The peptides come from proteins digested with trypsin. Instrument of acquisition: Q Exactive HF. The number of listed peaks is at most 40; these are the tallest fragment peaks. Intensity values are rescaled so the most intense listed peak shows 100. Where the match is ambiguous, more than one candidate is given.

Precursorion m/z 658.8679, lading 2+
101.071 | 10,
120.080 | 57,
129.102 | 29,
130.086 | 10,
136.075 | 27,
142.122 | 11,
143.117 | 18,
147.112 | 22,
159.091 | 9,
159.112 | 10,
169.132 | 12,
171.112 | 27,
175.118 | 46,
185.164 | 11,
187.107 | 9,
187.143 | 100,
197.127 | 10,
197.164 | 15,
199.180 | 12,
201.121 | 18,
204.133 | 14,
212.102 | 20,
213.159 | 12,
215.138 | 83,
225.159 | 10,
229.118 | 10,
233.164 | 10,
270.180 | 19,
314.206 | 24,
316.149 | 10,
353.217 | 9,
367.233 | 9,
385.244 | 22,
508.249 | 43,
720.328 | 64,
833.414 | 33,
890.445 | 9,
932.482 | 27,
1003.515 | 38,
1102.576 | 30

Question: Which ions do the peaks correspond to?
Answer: y(1)+ 175.12 | y(4)+ 508.25 | y(6)+ 720.33 | y(7)+ 833.41 | y(8)+ 932.48 | y(9)+ 1003.52 | y(10)+ 1102.58 | b(2)+ 215.14 | b(3)+ 314.21 | b(4)+ 385.24 | b(2)-H2O+ 197.13 | b(4)-H2O+ 367.23 | a(2)+ 187.14 | VA-CO internal 143.12 | VA internal 171.11 | IV-CO internal 185.16 | IV internal 213.16 | VAV internal 270.18 | immonium F 120.08

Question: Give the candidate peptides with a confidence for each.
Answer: TIVAVLPDFGER
Match probability: 0.99

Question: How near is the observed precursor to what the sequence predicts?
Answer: The error is +5.8 ppm relative to the theoretical m/z of 658.8641.

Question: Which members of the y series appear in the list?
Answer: y1, y4, y6, y7, y8, y9 and y10.